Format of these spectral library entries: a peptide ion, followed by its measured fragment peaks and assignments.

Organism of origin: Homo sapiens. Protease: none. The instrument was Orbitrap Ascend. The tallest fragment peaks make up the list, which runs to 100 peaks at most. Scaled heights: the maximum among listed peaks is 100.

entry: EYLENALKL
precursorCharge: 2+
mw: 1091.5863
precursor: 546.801
m_z: [111.044, 120.081, 129.102, 131.070, 132.102, 133.086, 136.076, 137.060, 137.504, 146.429, 147.112, 155.070, 158.093, 166.087, 171.539, 175.097, 177.113, 195.123, 199.097, 202.087, 215.140, 219.149, 220.096, 226.083, 239.148, 242.187, 243.135, 243.171, 244.094, 247.108, 249.159, 256.838, 260.197, 265.119, 265.135, 275.103, 287.149, 293.114, 297.120, 299.172, 315.131, 357.177, 360.193, 373.282, 388.187, 400.748, 428.214, 444.318, 517.229, 524.272, 541.299, 558.361, 575.298, 631.274, 669.394, 670.387, 684.299, 687.405, 702.309, 800.487, 813.405, 949.868, 963.220, 963.549]
intensity: [6, 18, 63, 3, 10, 31, 27, 5, 3, 3, 3, 6, 4, 4, 3, 4, 7, 8, 7, 7, 8, 5, 4, 5, 4, 16, 24, 12, 5, 57, 4, 4, 67, 81, 6, 10, 4, 15, 6, 9, 12, 14, 11, 15, 15, 8, 20, 11, 5, 5, 11, 59, 5, 9, 22, 11, 6, 97, 100, 99, 9, 5, 6, 7]
label: [null, null, null, null, "y1", null, "imm. Y", null, null, null, null, null, null, null, null, null, null, null, null, null, "int(LE-28)", null, null, "int(EN-18)", null, "y2-18", "int(LE)", "y2-17", "int(EN)", null, null, null, "y2", "a2", null, "b2-18", null, "b2", "int(ENA-18)", "int(NAL)", "int(ENA)", "int(LEN)", null, "y3", "b3-18", "y7^2", "int(LENA)", "y4", "b4-18", null, null, "y5", null, "b5-18", "y6-18", null, null, "y6", "b6-18", "y7", null, null, null, "y8"]
Certainty: 99%

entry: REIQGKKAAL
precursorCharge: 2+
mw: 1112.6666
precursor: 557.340
m_z: [110.071, 111.284, 116.070, 117.417, 120.081, 129.103, 130.086, 136.075, 143.081, 157.109, 161.092, 185.242, 203.103, 213.219, 225.370, 227.850, 228.725, 245.657, 286.151, 315.203, 327.654, 395.993, 402.272, 403.237, 410.752, 411.204, 420.756, 447.773, 461.271, 462.711, 474.780, 475.272, 500.800, 527.296, 535.289, 548.261, 548.310, 548.341, 584.317, 592.729, 601.341, 712.409, 738.139, 822.494, 840.509, 882.445, 893.532, 911.543, 924.407, 946.604, 957.532, 966.561, 982.579, 1054.580, 1096.592]
intensity: [3, 2, 3, 2, 3, 22, 4, 3, 4, 6, 4, 3, 6, 3, 3, 3, 3, 3, 4, 9, 3, 3, 8, 5, 5, 4, 22, 3, 4, 6, 6, 6, 16, 7, 7, 7, 9, 10, 5, 4, 9, 30, 4, 25, 9, 6, 19, 62, 20, 5, 19, 43, 100, 36, 68]
label: [null, null, null, null, null, null, null, null, "int(AA)", null, null, null, null, null, null, null, null, null, "b2", null, null, null, "y4", null, null, null, "b7^2", null, null, null, null, null, null, "b4", null, null, null, "precursor-18^2", "b5", null, null, "b6", null, "b7-18", "b7", null, "b8-18", "b8", null, null, null, null, "b9", null, null]
Certainty: 99%